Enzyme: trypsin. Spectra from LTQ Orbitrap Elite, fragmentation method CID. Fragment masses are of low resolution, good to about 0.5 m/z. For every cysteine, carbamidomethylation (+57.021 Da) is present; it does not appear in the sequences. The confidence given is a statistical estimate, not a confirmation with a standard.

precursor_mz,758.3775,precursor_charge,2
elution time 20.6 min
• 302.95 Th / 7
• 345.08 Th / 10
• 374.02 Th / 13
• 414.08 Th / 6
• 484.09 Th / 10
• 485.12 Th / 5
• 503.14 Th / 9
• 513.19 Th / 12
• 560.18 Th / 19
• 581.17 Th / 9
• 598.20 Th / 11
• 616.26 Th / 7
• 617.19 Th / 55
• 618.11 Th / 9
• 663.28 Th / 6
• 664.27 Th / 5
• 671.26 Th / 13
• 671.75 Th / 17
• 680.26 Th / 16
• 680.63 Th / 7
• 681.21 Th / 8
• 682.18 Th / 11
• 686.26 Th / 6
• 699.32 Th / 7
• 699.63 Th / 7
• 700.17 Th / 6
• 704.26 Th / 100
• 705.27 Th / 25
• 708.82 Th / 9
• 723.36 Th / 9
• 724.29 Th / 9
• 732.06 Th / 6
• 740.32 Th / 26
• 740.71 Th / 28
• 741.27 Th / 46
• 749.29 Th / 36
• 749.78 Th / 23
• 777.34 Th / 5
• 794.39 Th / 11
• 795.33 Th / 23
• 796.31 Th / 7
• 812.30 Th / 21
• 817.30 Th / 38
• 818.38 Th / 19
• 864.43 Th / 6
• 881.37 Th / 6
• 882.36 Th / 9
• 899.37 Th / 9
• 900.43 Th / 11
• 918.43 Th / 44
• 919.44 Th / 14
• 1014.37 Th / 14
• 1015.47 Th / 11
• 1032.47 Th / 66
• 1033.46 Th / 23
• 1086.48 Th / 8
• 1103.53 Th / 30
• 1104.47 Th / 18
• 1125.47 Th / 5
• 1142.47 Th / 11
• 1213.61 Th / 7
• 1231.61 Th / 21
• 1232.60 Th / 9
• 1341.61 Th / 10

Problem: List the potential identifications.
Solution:
- VGQQANTLSGGEAQR (99%)

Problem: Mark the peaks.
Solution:
ion	m/z
y7	704.26
y10	1032.47
y6	617.19
y9	918.43
y8	817.30
parent-H2O^2	749.29
y11	1103.53
y7 M+1	705.27
b8-NH3	795.33
y10 M+1	1033.46
y12	1231.61
b8	812.30
y8 M+1	818.38
y5	560.18
y11 M+1	1104.47
y13^2	680.26
y10-H2O	1014.37
y9 M+1	919.44
a7 or y13-H2O^2	671.26
y3	374.02
b8-H2O	794.39
b7-NH3	682.18
b12	1142.47
b6	598.20
y10-H2O M+1	1015.47
b5	484.09
b14 or y13-H2O	1341.61
y4	503.14
y6 M+1	618.11
b6-NH3	581.17
y14^2	708.82
b9	899.37
b9-NH3	882.36
y12 M+1	1232.60
y11-NH3	1086.48
b8-NH3 M+1	796.31
b7	699.32
y12^2	616.26
y2	302.95
b9-H2O	881.37
y7-H2O	686.26
b12-NH3	1125.47